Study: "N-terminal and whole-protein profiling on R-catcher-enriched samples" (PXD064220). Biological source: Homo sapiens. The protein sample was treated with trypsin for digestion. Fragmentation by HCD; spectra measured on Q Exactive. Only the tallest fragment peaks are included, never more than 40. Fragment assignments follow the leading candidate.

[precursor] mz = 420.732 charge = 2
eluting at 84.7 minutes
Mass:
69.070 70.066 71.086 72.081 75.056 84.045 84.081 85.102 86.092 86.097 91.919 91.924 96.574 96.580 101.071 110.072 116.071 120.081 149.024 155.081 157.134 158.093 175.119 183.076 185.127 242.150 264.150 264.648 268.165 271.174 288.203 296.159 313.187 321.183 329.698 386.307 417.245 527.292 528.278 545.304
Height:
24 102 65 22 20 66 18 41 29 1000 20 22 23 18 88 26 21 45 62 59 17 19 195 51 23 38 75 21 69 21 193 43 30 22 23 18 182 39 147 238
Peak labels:
- y1 +R, 175.12
- y2 +L, 288.20
- y3 +E, 417.25
- y4 +Q, 545.30
- y5++ +I, 329.70
- b2 +(-17.03)-QA, 183.08
- b3 +I, 296.16
- y1-NH3, 158.09
- y2-NH3, 271.17
- y4-H2O, 527.29
- y4-NH3, 528.28
- y4-H2O++, 264.15
- y5-NH3++, 321.18
- a1, 84.05
- a2, 155.08
- a3, 268.17
- internal AI-CO, 157.13
- internal AI, 185.13
- internal IQ, 242.15
- internal AIQ, 313.19
- immonium L/I, 86.10
- immonium Q, 101.07
Best candidate: (-17.03)-QAIQELR - probable, 95%
PTMs: cyclisation to pyroglutamate on the N-terminus
Share of listed intensity explained: 82%
Bond coverage: 5 of 6
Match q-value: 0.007
Precursor neutral mass: 839.449 Da
Residues whose order the peaks leave open: Q1-A2